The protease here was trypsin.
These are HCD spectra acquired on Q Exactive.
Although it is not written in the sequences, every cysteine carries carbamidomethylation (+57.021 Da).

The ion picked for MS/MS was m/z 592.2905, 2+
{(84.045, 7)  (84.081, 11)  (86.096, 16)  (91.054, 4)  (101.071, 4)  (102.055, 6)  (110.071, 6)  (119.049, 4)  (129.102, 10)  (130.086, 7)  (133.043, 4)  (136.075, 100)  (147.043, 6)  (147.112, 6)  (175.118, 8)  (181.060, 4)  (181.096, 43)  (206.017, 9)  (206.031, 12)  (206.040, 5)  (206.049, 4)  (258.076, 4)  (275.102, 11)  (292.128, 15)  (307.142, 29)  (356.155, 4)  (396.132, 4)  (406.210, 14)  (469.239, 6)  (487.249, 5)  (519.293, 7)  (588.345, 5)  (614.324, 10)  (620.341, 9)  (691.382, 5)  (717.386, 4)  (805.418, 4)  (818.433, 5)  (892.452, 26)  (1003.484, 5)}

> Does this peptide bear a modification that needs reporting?
No, there is none to report.

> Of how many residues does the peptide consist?
10 residues.

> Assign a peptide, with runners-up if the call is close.
YQSNATLVCK
ID confidence: 0.99
Also possible: none close

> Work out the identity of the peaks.
imm. Y (136.075), y2 (307.142), y8 (892.452), imm. L/I (86.096), b2 (292.128), y3 (406.210), imm. K-NH3 (84.081), b2-NH3 (275.102), y1-H2O (129.102), y5 (620.341), y4 (519.293), imm. Q-NH3 (84.045), y1-NH3 (130.086), y1 (147.112), y6 (691.382), y9-NH3 (1003.484), y7 (805.418), imm. Q (101.071), imm. C(cam) (133.043)

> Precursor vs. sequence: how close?
Calculation gives m/z 592.2924, hence an error of -3.3 ppm.